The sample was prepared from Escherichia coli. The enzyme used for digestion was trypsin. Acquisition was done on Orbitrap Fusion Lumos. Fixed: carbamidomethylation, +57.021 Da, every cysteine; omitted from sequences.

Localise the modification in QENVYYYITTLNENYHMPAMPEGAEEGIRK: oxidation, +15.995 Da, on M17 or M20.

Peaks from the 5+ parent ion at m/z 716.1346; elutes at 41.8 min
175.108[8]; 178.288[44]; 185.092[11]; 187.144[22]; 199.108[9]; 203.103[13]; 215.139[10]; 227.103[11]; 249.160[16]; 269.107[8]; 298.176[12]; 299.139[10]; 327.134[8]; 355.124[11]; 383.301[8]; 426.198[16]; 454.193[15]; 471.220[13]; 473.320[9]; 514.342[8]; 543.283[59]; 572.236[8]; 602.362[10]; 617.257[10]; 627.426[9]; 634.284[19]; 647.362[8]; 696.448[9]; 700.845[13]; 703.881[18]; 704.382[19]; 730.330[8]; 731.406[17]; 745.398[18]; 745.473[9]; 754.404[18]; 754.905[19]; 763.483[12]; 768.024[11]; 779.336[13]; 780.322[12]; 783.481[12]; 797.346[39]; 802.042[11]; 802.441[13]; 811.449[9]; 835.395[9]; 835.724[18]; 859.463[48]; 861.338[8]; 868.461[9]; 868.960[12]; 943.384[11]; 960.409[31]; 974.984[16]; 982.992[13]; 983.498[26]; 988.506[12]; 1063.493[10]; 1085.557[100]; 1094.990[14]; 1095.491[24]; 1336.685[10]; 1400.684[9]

A fit to y(13)++ at 700.845 and y(13) at 1400.684 is obtained with M20 and not with M17. Localized to M20: QENVYYYITTLNENYHMPAM(ox)PEGAEEGIRK.

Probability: 99%
Annotation: 473.320 [y(4)], 602.362 [y(5)], 731.406 [y(6)], 802.441 [y(7)], 859.463 [y(8)], 988.506 [y(9)], 1085.557 [y(10)], 543.283 [y(10)++], 1400.684 [y(13)], 700.845 [y(13)++], 1094.990 [y(19)++], 730.330 [y(19)+++], 768.024 [y(20)+++], 835.395 [y(22)+++], 471.220 [b(4)], 634.284 [b(5)], 797.346 [b(6)], 960.409 [b(7)], 1336.685 [y(13)-CH4SO], 355.124 [b(3)-NH3], 454.193 [b(4)-NH3], 617.257 [b(5)-NH3], 779.336 [b(6)-H2O], 780.322 [b(6)-NH3], 943.384 [b(7)-NH3], 175.108 [int. TT-CO], 185.092 [int. TT-H2O], 187.144 [int. IT-CO], 199.108 [int. PE-CO], 203.103 [int. TT], 215.139 [int. IT], 227.103 [int. PE], 269.107 [int. HM], 299.139 [int. YY-CO], 327.134 [int. YY], 835.724 [y(22)+++ iso1], 1095.491 [y(19)++ iso1]